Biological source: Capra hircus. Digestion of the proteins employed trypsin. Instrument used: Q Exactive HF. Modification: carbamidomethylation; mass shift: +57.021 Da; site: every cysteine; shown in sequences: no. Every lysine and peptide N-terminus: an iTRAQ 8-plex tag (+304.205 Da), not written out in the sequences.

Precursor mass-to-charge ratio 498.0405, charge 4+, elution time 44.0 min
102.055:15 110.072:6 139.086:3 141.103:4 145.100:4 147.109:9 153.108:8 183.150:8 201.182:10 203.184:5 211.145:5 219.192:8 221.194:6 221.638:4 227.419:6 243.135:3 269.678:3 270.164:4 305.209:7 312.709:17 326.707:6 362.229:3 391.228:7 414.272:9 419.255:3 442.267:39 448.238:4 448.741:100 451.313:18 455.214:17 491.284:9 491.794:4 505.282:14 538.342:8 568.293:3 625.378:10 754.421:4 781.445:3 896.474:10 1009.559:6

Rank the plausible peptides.
HPIEDLIIESSK, probability 99%

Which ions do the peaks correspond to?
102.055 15 immonium E
110.072 6 immonium H
139.086 3 none
141.103 4 none
145.100 4 none
147.109 9 none
153.108 8 none
183.150 8 int. PI-CO
201.182 10 none
203.184 5 none
211.145 5 int. PI
219.192 8 none
221.194 6 none
221.638 4 b1 2+
227.419 6 none
243.135 3 none
269.678 3 y2 2+
270.164 4 b2 2+
305.209 7 whole tag
312.709 17 none
326.707 6 b3 2+
362.229 3 none
391.228 7 b4 2+
414.272 9 a1
419.255 3 none
442.267 39 b1
448.238 4 none
448.741 100 b5 2+
451.313 18 y1
455.214 17 int. PIED
491.284 9 none
491.794 4 none
505.282 14 b6 2+
538.342 8 y2
568.293 3 int. PIEDL
625.378 10 y3
754.421 4 y4
781.445 3 b4
896.474 10 b5
1009.559 6 b6